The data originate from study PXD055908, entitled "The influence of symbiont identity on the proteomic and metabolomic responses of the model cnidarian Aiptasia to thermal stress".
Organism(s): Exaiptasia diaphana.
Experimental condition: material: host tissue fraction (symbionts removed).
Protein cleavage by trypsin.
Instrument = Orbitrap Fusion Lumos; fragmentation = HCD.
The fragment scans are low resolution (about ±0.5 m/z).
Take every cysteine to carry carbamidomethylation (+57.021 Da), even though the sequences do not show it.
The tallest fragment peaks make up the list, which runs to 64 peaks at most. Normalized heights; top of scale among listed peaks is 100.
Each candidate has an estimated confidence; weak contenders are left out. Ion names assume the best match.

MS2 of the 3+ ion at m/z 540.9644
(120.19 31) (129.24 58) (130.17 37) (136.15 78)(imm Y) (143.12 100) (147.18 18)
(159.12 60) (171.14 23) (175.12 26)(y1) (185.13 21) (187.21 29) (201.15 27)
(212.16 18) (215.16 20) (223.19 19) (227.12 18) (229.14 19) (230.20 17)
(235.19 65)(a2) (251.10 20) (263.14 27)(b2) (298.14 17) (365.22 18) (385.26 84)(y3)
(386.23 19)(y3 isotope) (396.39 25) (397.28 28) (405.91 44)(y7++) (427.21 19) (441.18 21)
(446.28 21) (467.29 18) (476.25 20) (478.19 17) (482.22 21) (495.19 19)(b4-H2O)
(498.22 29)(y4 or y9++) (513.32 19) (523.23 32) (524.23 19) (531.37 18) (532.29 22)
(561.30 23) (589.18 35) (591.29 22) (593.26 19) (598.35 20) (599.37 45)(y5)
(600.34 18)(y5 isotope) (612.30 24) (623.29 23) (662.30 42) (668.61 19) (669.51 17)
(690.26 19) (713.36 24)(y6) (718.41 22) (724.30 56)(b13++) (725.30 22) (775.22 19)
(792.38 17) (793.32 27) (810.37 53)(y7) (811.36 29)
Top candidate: VYSYIANPNTIPLR
Match probability: 0.99
Other candidates: n/a
Explained intensity: 32%; Backbone bonds with an ion: 6 of 13; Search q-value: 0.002; Protein: Neural cell adhesion molecule 1-like (A0A913XXA0); Protein positions: 408-421; Observed mass: 1619.871 Da